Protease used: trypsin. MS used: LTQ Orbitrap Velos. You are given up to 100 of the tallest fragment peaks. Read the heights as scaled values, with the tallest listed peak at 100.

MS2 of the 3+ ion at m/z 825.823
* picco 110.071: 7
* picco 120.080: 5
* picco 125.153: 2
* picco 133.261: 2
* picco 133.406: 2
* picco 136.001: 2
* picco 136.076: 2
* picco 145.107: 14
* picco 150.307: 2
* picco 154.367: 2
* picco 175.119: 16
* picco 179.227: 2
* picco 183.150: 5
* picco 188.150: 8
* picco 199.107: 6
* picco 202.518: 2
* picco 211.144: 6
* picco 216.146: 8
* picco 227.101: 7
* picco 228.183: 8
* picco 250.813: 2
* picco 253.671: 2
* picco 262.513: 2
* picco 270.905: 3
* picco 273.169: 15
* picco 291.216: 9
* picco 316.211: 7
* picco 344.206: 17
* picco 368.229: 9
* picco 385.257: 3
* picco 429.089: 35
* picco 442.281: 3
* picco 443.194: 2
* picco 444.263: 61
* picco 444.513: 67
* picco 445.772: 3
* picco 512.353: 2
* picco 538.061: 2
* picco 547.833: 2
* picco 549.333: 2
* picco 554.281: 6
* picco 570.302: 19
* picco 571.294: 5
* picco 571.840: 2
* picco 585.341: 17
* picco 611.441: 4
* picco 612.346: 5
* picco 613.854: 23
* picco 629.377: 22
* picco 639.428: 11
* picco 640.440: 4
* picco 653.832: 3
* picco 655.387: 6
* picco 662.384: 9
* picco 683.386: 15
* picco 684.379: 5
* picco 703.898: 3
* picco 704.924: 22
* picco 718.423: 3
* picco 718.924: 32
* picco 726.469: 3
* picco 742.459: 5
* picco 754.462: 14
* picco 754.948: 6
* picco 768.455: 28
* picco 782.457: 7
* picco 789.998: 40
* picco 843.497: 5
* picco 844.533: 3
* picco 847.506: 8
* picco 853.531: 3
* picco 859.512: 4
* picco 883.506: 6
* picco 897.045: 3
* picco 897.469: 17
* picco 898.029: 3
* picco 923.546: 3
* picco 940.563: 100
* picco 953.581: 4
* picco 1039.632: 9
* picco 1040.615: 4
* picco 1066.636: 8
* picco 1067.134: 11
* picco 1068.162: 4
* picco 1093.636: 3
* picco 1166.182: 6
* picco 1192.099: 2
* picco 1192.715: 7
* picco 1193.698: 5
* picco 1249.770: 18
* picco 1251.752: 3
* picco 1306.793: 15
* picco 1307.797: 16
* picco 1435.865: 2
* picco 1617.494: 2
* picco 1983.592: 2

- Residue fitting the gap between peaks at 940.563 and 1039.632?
  gap=99.069; residue=valine (V); residue mass=99.068

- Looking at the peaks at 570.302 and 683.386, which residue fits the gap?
  Peak-to-peak difference 113.084; matches leucine or isoleucine (L/I), residue mass 113.084.

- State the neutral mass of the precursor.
  Applying (m/z − 1.00728) × 3 yields 2474.447 Da.

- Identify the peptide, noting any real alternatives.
  1. [iTRAQ4plex]-AGAPELVDK[iTRAQ4plex]GPLVPTLPFPLR | near certain

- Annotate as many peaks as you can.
  120.080 → imm(F)
145.107 → tag ion
175.119 → y1
183.150 → internal PL-CO
188.150 → a1
199.107 → internal PT
211.144 → internal PL
216.146 → b1
227.101 → internal PE
273.169 → b2
316.211 → a3
344.206 → b3
368.229 → y3-NH3
385.257 → y3
554.281 → internal PELVD
570.302 → b5
585.341 → b9++
612.346 → y5-NH3
613.854 → b10++
629.377 → y5
655.387 → a6
662.384 → b11++
683.386 → b6
684.379 → b6 iso1
718.924 → b12++
742.459 → y6
754.462 → a7
768.455 → b13++
782.457 → b7
789.998 → y13++
847.506 → y14++
897.045 → y15++
923.546 → y8-NH3
940.563 → y8
953.581 → y16++
1039.632 → y9
1066.636 → y18++
1067.134 → y18++ iso1
1093.636 → y19-NH3++
1249.770 → y11
1306.793 → y12
1307.797 → y12 iso1